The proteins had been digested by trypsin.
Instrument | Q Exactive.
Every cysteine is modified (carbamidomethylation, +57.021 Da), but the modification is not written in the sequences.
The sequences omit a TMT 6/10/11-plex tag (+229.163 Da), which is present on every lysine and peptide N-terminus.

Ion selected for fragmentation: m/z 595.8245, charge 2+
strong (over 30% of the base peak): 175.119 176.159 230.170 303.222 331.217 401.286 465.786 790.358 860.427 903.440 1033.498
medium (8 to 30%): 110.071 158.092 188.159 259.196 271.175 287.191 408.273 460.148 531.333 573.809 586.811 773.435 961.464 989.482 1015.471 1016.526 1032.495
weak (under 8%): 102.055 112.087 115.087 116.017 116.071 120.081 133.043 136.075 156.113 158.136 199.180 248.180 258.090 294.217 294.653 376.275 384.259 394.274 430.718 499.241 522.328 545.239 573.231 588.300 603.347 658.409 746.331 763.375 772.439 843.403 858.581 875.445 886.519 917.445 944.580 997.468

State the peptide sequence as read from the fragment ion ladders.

At charge 2+, a precursor m/z of 595.8245 gives a neutral mass of 1189.634 Da.

Beginning at water plus a proton (19.018), read the y ions from the C-terminus:
y1 175.119: +156.101 = R
y3 401.286: +226.167 = possibly L/I + L/I
y5 603.347: +202.061 = a gap, perhaps A + M, or D + S
y6 763.375: +160.028 = C(+57.02)
y7 860.427: +97.052 = P
Intact peptide (MH+) less the final y ion: 330.21 = T with the terminal +229.16

b fragments, read from the N-terminus, starting with one proton (1.007):
b1 331.217: +330.210 = T with the terminal +229.16
b3 588.300: +257.083 = a gap, perhaps C(+57.02) + P, or E + Q
b5 790.358: +202.058 = a gap, perhaps A + M, or D + S
b6 903.440: +113.082 = L/I
b7 1016.526: +113.086 = L/I
From the last b ion up to MH+ less water: 156.11 = R

The steps fix TPC<202.058>LLR, where a mass stands for residues that they leave open. Mass does not tell L from I, so L stands for either.

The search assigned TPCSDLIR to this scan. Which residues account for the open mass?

Gap 202.058 -> SD (202.059)
Total: 1189.633 Da calculated, 1189.634 Da from the precursor.

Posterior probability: 99%
Peaks accounted for:
112.09	imm R-NH3
133.04	imm C(cam)
158.09	y1-NH3
175.12	y1
230.17	tag ion
258.09	int. PC
271.18	y2-NH3
303.22	a1
331.22	b1
384.26	y3-NH3
401.29	y3
430.72	y7++
460.15	int. PCSD
573.23	int. PCSDL
586.81	prec-H2O++
588.30	b3
603.35	y5
763.38	y6
790.36	b5
843.40	y7-NH3
860.43	y7
875.45	a6
903.44	b6
1016.53	b7